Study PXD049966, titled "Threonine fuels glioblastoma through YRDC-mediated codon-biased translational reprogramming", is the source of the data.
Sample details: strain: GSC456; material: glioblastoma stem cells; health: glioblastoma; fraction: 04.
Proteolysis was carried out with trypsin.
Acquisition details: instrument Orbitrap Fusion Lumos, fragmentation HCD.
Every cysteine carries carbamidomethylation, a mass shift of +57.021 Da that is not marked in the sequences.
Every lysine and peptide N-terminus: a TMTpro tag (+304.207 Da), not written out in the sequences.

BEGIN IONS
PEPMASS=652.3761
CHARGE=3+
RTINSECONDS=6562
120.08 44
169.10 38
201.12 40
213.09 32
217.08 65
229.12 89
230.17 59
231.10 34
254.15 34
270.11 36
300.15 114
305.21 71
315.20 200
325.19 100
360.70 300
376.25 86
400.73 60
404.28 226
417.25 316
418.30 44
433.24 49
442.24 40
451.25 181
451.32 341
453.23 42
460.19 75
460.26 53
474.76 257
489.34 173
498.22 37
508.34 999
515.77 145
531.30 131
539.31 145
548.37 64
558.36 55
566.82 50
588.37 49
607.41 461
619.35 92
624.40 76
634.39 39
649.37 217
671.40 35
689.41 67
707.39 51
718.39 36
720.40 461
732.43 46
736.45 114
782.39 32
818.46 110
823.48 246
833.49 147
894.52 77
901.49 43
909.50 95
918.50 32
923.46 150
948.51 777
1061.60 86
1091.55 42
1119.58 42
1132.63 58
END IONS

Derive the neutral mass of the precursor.
1954.106 Da [(m/z − 1.00728) × 3].

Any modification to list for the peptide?
No, there is none to report.

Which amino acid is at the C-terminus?
K (lysine).

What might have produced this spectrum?
AICALDLASEVGK (confidence 99%)

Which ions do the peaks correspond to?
{"y1": 451.32, "y2": 508.34, "y3": 607.41, "y4": 736.45, "y5": 823.48, "y6": 894.52, "b1": 376.25, "b2": 489.34, "b3": 649.37, "b4": 720.40, "b5": 833.49, "b6": 948.51, "b7": 1061.60, "b8": 1132.63, "int(LD-CO)": 201.12, "int(SE)": 217.08, "int(LD)": 229.12, "int(ALD)": 300.15, "int(CALD)": 460.19, "tag ion": 305.21}

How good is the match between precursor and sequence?
Since the calculated m/z is 652.3758, the error works out to +0.5 ppm.